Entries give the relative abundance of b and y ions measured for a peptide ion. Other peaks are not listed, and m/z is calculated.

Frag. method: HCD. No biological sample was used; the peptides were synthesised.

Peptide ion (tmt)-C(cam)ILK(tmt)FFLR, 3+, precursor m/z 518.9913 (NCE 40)
175.119 100 y1+
288.203 8 y2+
390.201 37 b1+
435.271 7 y3+
470.303 5 y5++
487.317 97 b4++
503.285 31 b2+
526.845 11 y6++
560.851 68 b5++
582.340 15 y4+
583.387 16 y7++
616.369 19 b3+
634.385 43 b6++
690.928 22 b7++
939.598 5 y5+
973.627 1 b4+
1052.682 6 y6+
1165.766 4 y7+

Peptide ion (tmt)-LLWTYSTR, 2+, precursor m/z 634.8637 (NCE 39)
175.119 90 y1+
276.167 14 y2+
343.254 100 b1+
363.199 12 y3+
456.338 89 b2+
526.262 15 y4+
627.310 20 y5+
642.418 48 b3+
743.465 52 b4+
813.389 29 y6+
906.529 9 b5+
926.473 39 y7+
993.561 8 b6+

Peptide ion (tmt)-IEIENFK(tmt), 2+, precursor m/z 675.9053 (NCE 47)
343.254 52 b1+
376.276 48 y1+
472.297 100 b2+
523.344 17 y2+
585.381 17 b3+
637.387 13 y3+
714.424 18 b4+
766.430 7 y4+
828.466 10 b5+
879.514 3 y5+
1008.556 2 y6+

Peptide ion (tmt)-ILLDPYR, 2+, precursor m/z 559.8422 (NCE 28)
175.119 7 y1+
343.254 4 b1+
435.235 100 y3+
456.338 2 b2+
569.422 2 b3+
684.449 86 b4+
776.430 2 y6+
944.565 2 b6+